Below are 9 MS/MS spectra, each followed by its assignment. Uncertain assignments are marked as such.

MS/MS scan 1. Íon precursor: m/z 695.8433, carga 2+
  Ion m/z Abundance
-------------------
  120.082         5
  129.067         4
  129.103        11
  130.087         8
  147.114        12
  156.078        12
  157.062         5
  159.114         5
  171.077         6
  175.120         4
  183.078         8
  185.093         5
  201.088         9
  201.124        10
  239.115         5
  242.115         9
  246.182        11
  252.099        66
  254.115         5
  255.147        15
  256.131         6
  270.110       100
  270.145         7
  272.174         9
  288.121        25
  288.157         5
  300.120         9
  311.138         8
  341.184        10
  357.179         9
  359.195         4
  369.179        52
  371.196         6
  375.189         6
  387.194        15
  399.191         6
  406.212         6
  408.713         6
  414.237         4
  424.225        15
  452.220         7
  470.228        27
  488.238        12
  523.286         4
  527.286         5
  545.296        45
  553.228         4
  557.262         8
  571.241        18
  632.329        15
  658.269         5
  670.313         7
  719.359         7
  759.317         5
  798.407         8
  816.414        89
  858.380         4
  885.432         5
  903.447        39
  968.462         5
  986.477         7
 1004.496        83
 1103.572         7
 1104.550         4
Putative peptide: none found

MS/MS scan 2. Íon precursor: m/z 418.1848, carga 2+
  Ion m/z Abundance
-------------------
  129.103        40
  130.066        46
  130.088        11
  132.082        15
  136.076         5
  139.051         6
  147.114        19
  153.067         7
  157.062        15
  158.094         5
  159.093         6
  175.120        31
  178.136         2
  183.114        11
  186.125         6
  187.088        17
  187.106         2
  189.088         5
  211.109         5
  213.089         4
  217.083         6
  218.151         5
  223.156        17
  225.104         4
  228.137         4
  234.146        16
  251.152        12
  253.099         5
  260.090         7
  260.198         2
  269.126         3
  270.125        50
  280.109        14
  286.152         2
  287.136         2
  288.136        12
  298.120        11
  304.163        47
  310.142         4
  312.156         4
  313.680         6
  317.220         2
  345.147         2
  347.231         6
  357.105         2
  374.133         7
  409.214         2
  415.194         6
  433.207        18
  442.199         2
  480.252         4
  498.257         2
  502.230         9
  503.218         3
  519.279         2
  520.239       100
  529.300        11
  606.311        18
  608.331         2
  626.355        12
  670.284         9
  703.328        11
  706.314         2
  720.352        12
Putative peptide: unidentified

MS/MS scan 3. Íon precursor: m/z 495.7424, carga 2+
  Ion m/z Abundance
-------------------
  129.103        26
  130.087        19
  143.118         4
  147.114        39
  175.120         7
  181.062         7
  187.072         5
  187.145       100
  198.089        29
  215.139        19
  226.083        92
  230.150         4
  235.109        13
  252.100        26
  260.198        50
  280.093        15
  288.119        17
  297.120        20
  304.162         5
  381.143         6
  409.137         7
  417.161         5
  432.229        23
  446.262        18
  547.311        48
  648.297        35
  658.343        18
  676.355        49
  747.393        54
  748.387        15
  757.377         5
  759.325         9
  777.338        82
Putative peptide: no reliable match

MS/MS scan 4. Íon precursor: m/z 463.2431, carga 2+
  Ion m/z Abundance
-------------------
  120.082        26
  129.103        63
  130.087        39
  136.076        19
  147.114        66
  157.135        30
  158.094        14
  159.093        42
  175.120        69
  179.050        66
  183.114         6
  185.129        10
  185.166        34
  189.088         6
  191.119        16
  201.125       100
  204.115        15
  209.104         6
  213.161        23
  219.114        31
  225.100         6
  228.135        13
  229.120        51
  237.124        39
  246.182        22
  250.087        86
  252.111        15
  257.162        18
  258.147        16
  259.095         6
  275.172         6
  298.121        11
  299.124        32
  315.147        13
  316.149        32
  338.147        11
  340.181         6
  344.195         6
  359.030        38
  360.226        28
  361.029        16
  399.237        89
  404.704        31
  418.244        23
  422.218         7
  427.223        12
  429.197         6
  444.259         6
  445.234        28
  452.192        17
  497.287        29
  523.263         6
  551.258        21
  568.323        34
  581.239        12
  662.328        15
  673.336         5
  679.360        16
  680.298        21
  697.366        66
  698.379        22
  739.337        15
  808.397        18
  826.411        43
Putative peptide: none found

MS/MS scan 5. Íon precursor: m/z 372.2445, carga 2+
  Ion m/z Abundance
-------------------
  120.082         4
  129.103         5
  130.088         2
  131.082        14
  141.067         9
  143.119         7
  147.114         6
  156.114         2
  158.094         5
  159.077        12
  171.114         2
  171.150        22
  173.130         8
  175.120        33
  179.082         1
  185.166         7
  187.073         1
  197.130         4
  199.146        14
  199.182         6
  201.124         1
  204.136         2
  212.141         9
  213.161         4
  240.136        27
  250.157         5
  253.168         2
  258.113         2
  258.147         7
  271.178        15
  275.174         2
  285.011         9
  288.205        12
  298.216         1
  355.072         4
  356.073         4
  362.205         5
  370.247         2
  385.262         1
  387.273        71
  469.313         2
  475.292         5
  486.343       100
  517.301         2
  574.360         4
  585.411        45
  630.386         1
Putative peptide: GTVVVIR
Estimated confidence: good
Mods: none
Calculated mass: 742.4701 Da
Mass error: +5.8 ppm
Labelled peaks: y1 175.120 | y2 288.205 | y3 387.273 | y4 486.343 | y5 585.411 | b2 159.077 | b3 258.147 | y1-NH3 158.094 | y2-NH3 271.178 | y3-NH3 370.247 | y4-NH3 469.313 | b2-H2O 141.067 | b3-H2O 240.136 | a2 131.082 | VV-CO internal 171.150 | TV-CO internal 173.130 | VI-CO internal 185.166 | VV internal 199.146 | TV internal 201.124 | VI internal 213.161 | VVV internal 298.216

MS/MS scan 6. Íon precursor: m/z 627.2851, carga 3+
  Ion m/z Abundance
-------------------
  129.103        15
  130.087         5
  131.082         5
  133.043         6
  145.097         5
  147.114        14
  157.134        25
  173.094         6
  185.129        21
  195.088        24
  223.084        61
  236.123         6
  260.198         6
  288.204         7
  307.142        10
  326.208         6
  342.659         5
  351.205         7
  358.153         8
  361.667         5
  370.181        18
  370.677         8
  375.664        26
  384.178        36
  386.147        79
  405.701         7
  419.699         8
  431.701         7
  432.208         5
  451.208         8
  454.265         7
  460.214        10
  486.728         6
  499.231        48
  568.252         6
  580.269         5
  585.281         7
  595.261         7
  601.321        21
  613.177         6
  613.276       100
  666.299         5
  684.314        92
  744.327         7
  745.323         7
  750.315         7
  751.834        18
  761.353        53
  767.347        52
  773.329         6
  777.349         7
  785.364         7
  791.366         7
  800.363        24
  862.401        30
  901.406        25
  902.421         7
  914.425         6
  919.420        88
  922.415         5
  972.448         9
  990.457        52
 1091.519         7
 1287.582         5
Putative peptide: no confident match

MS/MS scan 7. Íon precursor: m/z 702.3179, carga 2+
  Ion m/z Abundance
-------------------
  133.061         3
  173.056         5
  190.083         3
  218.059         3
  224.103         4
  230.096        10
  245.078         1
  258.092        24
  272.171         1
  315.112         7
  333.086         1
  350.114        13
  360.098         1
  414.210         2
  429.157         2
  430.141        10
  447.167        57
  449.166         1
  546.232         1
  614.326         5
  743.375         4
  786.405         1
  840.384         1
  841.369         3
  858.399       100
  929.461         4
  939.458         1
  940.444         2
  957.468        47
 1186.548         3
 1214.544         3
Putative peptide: unassigned

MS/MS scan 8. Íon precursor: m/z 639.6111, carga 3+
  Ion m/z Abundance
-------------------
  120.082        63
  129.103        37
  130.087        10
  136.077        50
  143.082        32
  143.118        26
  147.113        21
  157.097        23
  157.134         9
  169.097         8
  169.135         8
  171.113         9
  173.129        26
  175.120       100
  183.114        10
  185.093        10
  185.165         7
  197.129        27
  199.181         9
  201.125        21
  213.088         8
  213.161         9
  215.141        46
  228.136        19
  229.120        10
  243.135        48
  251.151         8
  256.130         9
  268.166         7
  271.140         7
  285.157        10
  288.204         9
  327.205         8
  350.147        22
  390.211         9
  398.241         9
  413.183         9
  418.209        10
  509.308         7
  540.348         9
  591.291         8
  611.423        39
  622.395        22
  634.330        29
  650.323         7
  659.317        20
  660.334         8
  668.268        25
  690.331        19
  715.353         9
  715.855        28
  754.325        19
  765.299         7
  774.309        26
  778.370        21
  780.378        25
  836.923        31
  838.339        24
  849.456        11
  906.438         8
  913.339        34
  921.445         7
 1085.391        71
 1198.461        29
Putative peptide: unidentified

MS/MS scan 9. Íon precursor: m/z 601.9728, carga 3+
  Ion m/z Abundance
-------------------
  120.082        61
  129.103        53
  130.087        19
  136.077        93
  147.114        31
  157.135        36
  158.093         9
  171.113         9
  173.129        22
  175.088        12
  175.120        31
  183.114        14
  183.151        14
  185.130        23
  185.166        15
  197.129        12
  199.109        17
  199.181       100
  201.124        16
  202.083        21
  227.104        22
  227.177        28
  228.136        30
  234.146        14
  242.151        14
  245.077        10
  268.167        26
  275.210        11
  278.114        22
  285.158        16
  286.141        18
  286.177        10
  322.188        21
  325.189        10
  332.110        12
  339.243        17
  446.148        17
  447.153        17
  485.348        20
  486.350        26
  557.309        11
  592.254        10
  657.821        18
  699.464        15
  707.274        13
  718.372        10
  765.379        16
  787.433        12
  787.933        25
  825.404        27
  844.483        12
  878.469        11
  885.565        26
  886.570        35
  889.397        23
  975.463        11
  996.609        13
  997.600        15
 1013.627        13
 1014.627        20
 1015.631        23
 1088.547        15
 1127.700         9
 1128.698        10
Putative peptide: unassigned

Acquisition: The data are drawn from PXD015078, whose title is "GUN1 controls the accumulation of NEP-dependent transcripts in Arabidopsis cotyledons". Species of origin: Arabidopsis thaliana. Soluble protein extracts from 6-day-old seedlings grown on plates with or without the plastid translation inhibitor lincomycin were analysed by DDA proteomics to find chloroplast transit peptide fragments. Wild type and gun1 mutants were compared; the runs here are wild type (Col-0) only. Enzyme: trypsin. For these measurements the instrument was Q Exactive.